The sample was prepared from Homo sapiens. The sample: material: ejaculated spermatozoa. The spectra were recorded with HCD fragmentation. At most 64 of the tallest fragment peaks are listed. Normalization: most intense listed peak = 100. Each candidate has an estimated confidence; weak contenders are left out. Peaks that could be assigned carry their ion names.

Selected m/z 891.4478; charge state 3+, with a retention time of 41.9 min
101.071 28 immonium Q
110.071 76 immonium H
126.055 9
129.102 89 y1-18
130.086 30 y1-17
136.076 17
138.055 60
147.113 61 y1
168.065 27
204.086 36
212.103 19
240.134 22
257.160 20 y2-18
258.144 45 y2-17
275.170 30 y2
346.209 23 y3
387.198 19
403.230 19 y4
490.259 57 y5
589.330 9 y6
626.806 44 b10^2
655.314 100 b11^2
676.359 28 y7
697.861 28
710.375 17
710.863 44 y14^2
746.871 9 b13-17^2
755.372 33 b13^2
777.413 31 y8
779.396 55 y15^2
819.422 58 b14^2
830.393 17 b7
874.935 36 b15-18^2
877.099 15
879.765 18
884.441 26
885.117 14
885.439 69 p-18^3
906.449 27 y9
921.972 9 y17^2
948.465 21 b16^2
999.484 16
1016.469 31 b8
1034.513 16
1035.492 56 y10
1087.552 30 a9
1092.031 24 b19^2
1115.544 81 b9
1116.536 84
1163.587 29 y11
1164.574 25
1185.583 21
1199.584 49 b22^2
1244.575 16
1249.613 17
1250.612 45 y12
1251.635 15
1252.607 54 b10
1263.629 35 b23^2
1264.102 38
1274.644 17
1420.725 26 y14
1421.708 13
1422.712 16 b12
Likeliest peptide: SNTEERLWVHGLSKEQ(+0.98)TSVSGAQK (0.99)
Mods: deamidation on Q16
Theoretical neutral mass: 2671.3202 Da
Precursor error: +0.5 ppm
Share of listed intensity explained: 72%
From protein: Semenogelin-1 (SEMG1, P04279)
Protein's organism: Homo sapiens